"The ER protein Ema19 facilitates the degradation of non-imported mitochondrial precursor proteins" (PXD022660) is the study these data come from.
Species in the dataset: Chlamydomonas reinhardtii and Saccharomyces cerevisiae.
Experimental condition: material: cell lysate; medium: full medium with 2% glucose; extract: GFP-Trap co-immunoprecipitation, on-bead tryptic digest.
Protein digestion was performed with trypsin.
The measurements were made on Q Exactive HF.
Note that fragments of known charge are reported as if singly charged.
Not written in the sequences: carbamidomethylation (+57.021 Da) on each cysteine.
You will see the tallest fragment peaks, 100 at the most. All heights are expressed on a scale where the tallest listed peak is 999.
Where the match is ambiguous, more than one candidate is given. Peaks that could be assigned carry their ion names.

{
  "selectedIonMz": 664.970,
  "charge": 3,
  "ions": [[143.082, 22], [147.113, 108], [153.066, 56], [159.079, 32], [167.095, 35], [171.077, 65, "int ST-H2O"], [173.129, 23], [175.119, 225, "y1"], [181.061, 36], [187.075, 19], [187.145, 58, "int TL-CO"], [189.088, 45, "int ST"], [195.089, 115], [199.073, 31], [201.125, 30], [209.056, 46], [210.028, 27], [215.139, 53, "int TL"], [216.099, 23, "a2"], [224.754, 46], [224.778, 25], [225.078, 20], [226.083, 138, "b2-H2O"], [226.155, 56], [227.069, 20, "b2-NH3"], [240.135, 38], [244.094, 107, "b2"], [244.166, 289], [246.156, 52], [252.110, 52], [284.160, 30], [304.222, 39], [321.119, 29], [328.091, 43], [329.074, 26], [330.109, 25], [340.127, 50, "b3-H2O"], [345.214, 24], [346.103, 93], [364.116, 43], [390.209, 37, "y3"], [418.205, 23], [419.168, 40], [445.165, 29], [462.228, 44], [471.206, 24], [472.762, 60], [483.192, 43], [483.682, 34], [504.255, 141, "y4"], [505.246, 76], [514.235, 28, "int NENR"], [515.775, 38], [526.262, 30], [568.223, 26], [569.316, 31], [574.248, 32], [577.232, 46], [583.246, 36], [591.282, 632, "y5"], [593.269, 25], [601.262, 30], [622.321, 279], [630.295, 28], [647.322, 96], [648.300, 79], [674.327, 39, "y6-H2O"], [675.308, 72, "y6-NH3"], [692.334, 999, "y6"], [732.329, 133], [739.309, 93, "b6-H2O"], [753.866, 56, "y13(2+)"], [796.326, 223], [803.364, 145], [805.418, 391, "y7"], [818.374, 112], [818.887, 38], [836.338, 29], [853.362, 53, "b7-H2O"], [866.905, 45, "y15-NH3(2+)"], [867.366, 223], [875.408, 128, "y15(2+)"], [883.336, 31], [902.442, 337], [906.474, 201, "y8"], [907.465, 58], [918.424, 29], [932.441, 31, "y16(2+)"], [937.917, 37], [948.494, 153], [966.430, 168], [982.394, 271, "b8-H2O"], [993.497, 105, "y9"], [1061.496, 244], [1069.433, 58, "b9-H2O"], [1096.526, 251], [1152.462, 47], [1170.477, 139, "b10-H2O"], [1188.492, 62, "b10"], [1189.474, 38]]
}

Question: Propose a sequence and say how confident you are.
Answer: ENNENRNESTLTSNNTR (0.99)